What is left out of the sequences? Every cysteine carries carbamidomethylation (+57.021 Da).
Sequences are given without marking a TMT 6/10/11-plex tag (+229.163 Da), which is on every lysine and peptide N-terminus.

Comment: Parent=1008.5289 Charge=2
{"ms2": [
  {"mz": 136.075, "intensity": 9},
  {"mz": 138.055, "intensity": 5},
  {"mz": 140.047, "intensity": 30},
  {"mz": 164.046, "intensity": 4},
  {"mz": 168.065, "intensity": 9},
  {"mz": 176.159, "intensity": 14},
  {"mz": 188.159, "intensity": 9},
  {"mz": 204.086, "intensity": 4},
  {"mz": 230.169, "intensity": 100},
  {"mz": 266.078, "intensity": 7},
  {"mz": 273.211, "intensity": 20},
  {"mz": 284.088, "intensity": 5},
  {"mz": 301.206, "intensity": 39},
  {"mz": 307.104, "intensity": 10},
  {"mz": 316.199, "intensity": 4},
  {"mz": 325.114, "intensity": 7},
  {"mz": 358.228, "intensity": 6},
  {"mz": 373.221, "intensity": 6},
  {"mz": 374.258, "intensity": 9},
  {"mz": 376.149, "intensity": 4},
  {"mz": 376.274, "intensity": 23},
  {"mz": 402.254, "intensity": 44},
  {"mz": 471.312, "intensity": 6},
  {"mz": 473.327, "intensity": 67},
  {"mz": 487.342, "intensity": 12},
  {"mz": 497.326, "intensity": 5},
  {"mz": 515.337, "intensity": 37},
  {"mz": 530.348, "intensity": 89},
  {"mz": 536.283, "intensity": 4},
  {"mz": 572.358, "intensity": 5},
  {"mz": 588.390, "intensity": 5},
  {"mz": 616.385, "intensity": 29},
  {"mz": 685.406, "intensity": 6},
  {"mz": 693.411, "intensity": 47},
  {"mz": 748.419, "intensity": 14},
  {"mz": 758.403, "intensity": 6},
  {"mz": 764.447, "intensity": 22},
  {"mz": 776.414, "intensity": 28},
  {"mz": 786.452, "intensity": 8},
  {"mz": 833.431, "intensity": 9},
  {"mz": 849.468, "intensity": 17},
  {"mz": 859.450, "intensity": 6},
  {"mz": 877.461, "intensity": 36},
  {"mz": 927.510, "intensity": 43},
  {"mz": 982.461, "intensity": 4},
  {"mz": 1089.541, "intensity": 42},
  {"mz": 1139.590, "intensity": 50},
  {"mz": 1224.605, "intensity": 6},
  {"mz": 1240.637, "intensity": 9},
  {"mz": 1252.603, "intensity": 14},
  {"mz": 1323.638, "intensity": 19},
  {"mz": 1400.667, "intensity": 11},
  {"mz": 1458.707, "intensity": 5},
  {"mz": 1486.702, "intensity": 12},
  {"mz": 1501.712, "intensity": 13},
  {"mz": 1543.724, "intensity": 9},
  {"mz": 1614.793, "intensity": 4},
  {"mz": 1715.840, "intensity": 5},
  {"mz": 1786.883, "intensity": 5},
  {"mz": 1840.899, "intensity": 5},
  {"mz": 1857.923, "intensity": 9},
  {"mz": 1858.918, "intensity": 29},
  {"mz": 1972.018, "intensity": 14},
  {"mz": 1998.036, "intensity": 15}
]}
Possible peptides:
1. ATLTCTPDYAYGPK: confident, 99%
Calculated mass: 2015.0440 Da | Explained intensity: 79% | Backbone bonds with an ion: 12 of 13 | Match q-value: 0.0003 | From protein: peptidylprolyl isomerase (NEMVEDRAFT_v1g137650, A7SY88) | Position in protein: 73-86 | Neutral mass: 2015.043 Da
Fragment ions: 376.27 [y1], 473.33 [y2], 530.35 [y3], 693.41 [y4], 764.45 [y5], 927.51 [y6], 1139.59 [y8], 1240.64 [y9], 1400.67 [y10], 1501.71 [y11], 1614.79 [y12], 1715.84 [y13], 301.21 [b1], 402.25 [b2], 515.34 [b3], 616.39 [b4], 776.41 [b5], 877.46 [b6], 1089.54 [b8], 1252.60 [b9], 1323.64 [b10], 1486.70 [b11], 1543.72 [b12], 497.33 [b3-H2O], 758.40 [b5-H2O], 859.45 [b6-H2O], 273.21 [a1], 374.26 [a2], 487.34 [a3], 588.39 [a4], 748.42 [a5], 849.47 [a6], 1224.61 [a9], 1458.71 [a11], 376.15 [internal PDY], 136.08 [immonium Y], 230.17 [tag ion]

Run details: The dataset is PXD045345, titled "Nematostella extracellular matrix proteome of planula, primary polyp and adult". Species: Nematostella vectensis. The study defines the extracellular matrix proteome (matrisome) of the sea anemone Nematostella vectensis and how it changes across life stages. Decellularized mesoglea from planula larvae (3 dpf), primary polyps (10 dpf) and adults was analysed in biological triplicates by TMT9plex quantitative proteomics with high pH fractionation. Experimental condition: material: decellularized mesoglea (extracellular matrix). Proteins were digested with trypsin. Recorded on Q Exactive.